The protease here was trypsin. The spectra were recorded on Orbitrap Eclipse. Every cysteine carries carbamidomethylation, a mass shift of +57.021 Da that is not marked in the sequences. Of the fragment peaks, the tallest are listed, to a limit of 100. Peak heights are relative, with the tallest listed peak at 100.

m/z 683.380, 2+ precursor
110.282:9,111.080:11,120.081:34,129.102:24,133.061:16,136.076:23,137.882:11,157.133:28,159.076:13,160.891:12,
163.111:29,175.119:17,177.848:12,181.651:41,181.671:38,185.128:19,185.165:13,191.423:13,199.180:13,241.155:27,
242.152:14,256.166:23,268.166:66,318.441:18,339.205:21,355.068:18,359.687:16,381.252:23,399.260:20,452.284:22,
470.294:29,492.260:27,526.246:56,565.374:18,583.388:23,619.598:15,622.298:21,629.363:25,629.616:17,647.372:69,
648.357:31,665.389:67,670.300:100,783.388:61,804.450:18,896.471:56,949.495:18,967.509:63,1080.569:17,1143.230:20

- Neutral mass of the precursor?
  First m/z − 1.00728, then × 2: 1364.745 Da.

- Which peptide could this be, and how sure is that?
  ATLLALLGSPHLC
Match confidence: 0.95
Next best: none close

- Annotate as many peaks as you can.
  157.133: int(LA-CO), 185.128: int(LA), 268.166: b3-H2O, 381.252: b4-H2O, 399.260: b4, 452.284: b5-H2O, 470.294: b5, 526.246: y4, 565.374: b6-H2O, 583.388: b6, 670.300: y6, 783.388: y7, 896.471: y8, 949.495: y9-H2O, 967.509: y9, 1080.569: y10

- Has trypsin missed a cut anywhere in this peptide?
  None were missed.

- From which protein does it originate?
  Phosphoribosylformylglycinamidine synthase subunit PurL (purL, P9WHL7), residues 432 to 444.